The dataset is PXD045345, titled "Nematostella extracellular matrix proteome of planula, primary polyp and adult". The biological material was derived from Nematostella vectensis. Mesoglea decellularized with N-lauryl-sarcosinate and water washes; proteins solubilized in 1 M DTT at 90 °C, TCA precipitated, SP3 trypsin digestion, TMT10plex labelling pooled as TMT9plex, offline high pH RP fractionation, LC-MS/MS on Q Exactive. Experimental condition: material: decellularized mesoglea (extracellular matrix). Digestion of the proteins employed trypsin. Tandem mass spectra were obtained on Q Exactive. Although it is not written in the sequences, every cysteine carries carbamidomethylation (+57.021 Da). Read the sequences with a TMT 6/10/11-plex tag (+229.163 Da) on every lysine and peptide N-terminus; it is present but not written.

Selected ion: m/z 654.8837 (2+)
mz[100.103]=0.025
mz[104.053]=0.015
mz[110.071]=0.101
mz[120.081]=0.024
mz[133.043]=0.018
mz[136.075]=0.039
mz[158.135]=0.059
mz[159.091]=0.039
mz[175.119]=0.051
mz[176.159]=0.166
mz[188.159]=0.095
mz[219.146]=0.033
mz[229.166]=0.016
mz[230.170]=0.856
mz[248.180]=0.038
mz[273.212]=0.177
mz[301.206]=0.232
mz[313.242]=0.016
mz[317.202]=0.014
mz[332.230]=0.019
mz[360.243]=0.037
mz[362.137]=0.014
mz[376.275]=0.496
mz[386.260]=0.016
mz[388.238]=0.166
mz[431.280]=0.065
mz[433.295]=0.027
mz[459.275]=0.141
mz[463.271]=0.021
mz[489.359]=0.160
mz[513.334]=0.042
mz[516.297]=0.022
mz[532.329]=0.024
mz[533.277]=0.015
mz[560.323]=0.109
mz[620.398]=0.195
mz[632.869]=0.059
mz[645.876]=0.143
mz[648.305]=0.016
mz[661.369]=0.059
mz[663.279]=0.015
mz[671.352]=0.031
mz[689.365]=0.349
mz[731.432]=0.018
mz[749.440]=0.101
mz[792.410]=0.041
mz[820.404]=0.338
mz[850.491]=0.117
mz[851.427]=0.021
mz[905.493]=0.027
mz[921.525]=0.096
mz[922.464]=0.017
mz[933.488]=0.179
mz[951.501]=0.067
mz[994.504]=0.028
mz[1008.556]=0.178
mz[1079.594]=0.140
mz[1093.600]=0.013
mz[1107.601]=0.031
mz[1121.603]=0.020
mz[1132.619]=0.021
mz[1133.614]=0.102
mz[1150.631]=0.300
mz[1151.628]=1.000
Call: ASATEMLK
Estimated confidence: about even
Alternatives: ASATEMIK (about even)
Neutral mass: 1307.753 Da
Peak assignments, assuming the first:
y1 376.275
y2 489.359
y3 620.398
y4 749.440
y5 850.491
y6 921.525
y7 1008.556
b1 301.206
b2 388.238
b3 459.275
b4 560.323
b5 689.365
b6 820.404
b7 933.488
y4-H2O 731.432
b5-H2O 671.352
a1 273.212
a2 360.243
a3 431.280
a4 532.329
a5 661.369
a6 792.410
a7 905.493
precursor-H2O 2+ 645.876
internal TEM 362.137
Imm-M 104.053
cleaved tag 230.170